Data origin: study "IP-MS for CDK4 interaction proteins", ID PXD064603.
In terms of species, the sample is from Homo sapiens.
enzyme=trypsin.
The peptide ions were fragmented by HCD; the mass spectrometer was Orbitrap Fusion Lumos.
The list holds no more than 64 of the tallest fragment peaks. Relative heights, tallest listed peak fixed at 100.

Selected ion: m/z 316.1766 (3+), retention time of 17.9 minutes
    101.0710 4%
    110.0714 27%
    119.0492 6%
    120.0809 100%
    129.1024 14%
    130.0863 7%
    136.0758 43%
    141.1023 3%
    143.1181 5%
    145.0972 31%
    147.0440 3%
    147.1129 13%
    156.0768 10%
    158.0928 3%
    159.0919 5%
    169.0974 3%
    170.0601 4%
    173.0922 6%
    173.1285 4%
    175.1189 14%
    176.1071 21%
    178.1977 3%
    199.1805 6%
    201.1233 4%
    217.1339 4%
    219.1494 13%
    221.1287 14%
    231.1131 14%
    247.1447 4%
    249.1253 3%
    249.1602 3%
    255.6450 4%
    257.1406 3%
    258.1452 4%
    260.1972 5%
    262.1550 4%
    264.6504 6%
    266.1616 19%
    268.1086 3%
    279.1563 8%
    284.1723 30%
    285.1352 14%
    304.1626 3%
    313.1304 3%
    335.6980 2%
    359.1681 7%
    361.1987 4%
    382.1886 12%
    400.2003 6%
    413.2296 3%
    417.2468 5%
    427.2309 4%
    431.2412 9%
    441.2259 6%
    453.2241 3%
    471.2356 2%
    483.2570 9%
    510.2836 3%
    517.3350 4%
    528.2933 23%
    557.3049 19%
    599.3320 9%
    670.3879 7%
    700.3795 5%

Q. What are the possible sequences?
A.
1) VFTAPFHK (very strong)

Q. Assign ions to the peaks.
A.
110.07	imm. H
120.08	imm. F
129.10	y1-H2O
130.09	y1-NH3
147.11	y1
219.15	a2
247.14	b2
264.65	y4^2+
266.16	y2-H2O
284.17	y2
382.19	internal-PFH
413.23	y3-H2O
431.24	y3
453.22	internal-APFH
510.28	y4-H2O
528.29	y4
599.33	y5
700.38	y6

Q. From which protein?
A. Solute carrier family 53 member 1 (XPR1, Q9UBH6), residues 381 to 388.